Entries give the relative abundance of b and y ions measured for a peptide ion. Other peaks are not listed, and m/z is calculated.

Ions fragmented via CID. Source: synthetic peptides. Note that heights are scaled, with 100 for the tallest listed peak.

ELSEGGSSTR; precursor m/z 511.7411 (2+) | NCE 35
175.119 = 4 y1, 243.134 = 10 b2, 276.167 = 12 y2, 330.166 = 4 b3, 363.199 = 31 y3, 390.678 = 27 y8(2+), 447.220 = 4 y9(2+), 450.231 = 22 y4, 459.209 = 7 b4, 507.252 = 23 y5
564.274 = 100 y6, 660.284 = 2 b7, 693.316 = 26 y7, 780.348 = 47 y8

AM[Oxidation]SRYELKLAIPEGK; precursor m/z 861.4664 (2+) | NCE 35
333.177 = 1 y3, 430.230 = 61 y4, 543.314 = 7 y5, 590.313 = 2 b10(2+), 614.351 = 8 y6, 625.276 = 1 b5, 646.855 = 2 b11(2+), 695.382 = 2 b12(2+), 708.914 = 1 y12(2+), 727.435 = 10 y7
752.430 = 2 y13(2+), 754.319 = 8 b6, 759.903 = 8 b13(2+), 788.414 = 3 b14(2+), 825.948 = 1 y14(2+), 867.403 = 6 b7, 968.614 = 5 y9, 995.498 = 7 b8, 1108.582 = 7 b9, 1179.619 = 13 b10
1292.703 = 100 b11

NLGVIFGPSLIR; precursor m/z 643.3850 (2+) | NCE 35
228.134 = 16 b2, 285.156 = 27 b3, 288.203 = 10 y2, 384.224 = 44 b4, 401.287 = 16 y3, 451.777 = 5 y8(2+), 488.319 = 2 y4, 497.308 = 31 b5, 529.821 = 8 y10(2+), 585.372 = 25 y5
586.364 = 13 y11(2+), 701.398 = 8 b7, 789.462 = 87 y7, 885.483 = 12 b9, 902.546 = 100 y8, 998.567 = 8 b10, 1001.614 = 7 y9, 1058.636 = 29 y10, 1111.651 = 5 b11

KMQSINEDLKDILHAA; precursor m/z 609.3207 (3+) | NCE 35
260.143 = 4 b2, 298.151 = 10 y3, 384.224 = 9 y7(2+), 388.201 = 4 b3, 411.235 = 6 y4, 440.766 = 58 y8(2+), 473.719 = 3 b8(2+), 498.280 = 7 y9(2+), 524.319 = 13 y5, 588.317 = 12 b5
594.308 = 7 b10(2+), 639.346 = 31 y6, 651.822 = 21 b11(2+), 676.364 = 3 y12(2+), 702.360 = 4 b6, 708.364 = 10 b12(2+), 719.880 = 12 y13(2+), 764.906 = 88 b13(2+), 767.441 = 13 y7, 783.910 = 31 y14(2+)
831.403 = 9 b7, 833.435 = 48 b14(2+), 849.430 = 100 y15(2+), 868.954 = 3 b15(2+), 880.525 = 3 y8, 946.430 = 54 b8, 995.552 = 3 y9, 1059.514 = 13 b9

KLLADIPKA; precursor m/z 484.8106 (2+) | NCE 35
213.657 = 1 b4(2+), 218.150 = 16 y2, 242.186 = 9 b2, 315.203 = 58 y3, 327.713 = 1 b6(2+), 355.270 = 12 b3, 376.239 = 2 b7(2+), 420.763 = 3 y8(2+), 426.307 = 22 b4, 428.287 = 80 y4
440.287 = 41 b8(2+), 541.334 = 60 b5, 543.314 = 8 y5, 614.351 = 21 y6, 654.419 = 100 b6, 727.435 = 61 y7, 751.471 = 22 b7, 840.519 = 58 y8, 879.566 = 4 b8

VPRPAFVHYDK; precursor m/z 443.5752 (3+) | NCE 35
147.113 = 6 y1, 261.163 = 1 b5(2+), 262.140 = 3 y2, 281.635 = 29 y4(2+), 331.169 = 15 y5(2+), 334.698 = 7 b6(2+), 353.230 = 2 b3, 384.232 = 6 b7(2+), 404.703 = 7 y6(2+), 425.203 = 31 y3
452.761 = 18 b8(2+), 488.748 = 2 y8(2+), 521.319 = 16 b5, 534.293 = 11 b9(2+), 562.262 = 50 y4, 566.799 = 11 y9(2+), 591.806 = 50 b10(2+), 615.325 = 100 y10(2+), 661.330 = 11 y5, 668.388 = 44 b6
767.456 = 28 b7, 808.399 = 1 y6, 976.489 = 2 y8

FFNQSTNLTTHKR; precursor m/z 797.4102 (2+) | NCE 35
295.144 = 14 b2, 303.214 = 12 y2, 409.187 = 9 b3, 440.273 = 21 y3, 529.291 = 5 y9(2+), 537.246 = 12 b4, 541.320 = 49 y4, 593.320 = 11 y10(2+), 624.278 = 19 b5, 642.368 = 84 y5
646.307 = 2 b11(2+), 650.342 = 100 y11(2+), 710.354 = 5 b12(2+), 723.876 = 30 y12(2+), 725.325 = 7 b6, 755.452 = 37 y6, 839.368 = 4 b7, 869.495 = 39 y7, 952.452 = 14 b8, 970.543 = 63 y8
1053.500 = 4 b9, 1057.575 = 89 y9, 1154.548 = 2 b10, 1185.633 = 21 y10, 1291.607 = 9 b11, 1299.676 = 19 y11, 1419.702 = 33 b12

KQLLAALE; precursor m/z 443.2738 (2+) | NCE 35
148.060 = 33 y1, 242.168 = 1 b4(2+), 257.161 = 2 b2, 261.145 = 28 y2, 313.205 = 2 b6(2+), 332.182 = 20 y3, 370.245 = 35 b3, 403.219 = 19 y4, 483.329 = 21 b4, 516.303 = 7 y5
554.366 = 33 b5, 625.403 = 46 b6, 629.387 = 4 y6, 738.487 = 100 b7

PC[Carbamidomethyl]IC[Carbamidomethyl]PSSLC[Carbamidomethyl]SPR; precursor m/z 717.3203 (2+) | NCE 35
258.091 = 19 b2, 272.172 = 3 y2, 359.204 = 7 y3, 360.179 = 2 y6(2+), 371.175 = 16 b3, 452.221 = 2 y8(2+), 519.234 = 7 y4, 531.205 = 29 b4, 532.237 = 9 y9(2+), 588.779 = 6 y10(2+)
628.258 = 4 b5, 632.318 = 9 y5, 668.794 = 7 y11(2+), 802.322 = 3 b7, 806.383 = 5 y7, 903.435 = 100 y8, 915.406 = 4 b8, 1063.466 = 56 y9, 1075.437 = 3 b9, 1162.469 = 3 b10
1176.550 = 36 y10, 1259.522 = 3 b11, 1336.581 = 2 y11

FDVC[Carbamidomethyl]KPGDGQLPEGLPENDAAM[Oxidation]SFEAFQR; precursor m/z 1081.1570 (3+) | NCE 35
450.246 = 5 y3, 521.283 = 9 y4, 522.202 = 7 b4, 551.753 = 1 y9(2+), 650.297 = 13 b5, 657.811 = 1 b12(2+), 701.806 = 2 y12(2+), 750.843 = 2 b14(2+), 797.394 = 10 y6, 807.385 = 12 b15(2+)
814.854 = 97 y14(2+), 855.911 = 1 b16(2+), 871.396 = 7 y15(2+), 884.426 = 18 y7, 899.907 = 10 y16(2+), 919.398 = 11 b8, 920.433 = 8 b17(2+), 964.428 = 7 y17(2+), 976.419 = 2 b9, 977.454 = 5 b18(2+)
1012.955 = 100 y18(2+), 1031.462 = 13 y8, 1034.968 = 5 b19(2+), 1069.497 = 10 y19(2+), 1070.486 = 4 b20(2+), 1102.499 = 11 y9, 1104.478 = 8 b10, 1106.005 = 6 b21(2+), 1162.037 = 17 y21(2+), 1173.536 = 14 y10
1179.522 = 3 b22(2+), 1217.562 = 43 b11, 1219.550 = 14 y22(2+), 1223.038 = 2 b23(2+), 1248.061 = 2 y23(2+), 1288.563 = 14 y11, 1296.587 = 36 y24(2+), 1314.615 = 1 b12, 1361.094 = 8 b25(2+), 1396.613 = 4 b26(2+)
1402.606 = 6 y12, 1440.650 = 2 y26(2+), 1443.657 = 9 b13, 1470.147 = 5 b27(2+), 1500.679 = 4 b14, 1531.648 = 2 y13, 1534.176 = 2 b28(2+), 1613.763 = 39 b15, 1628.701 = 40 y14, 1798.807 = 2 y16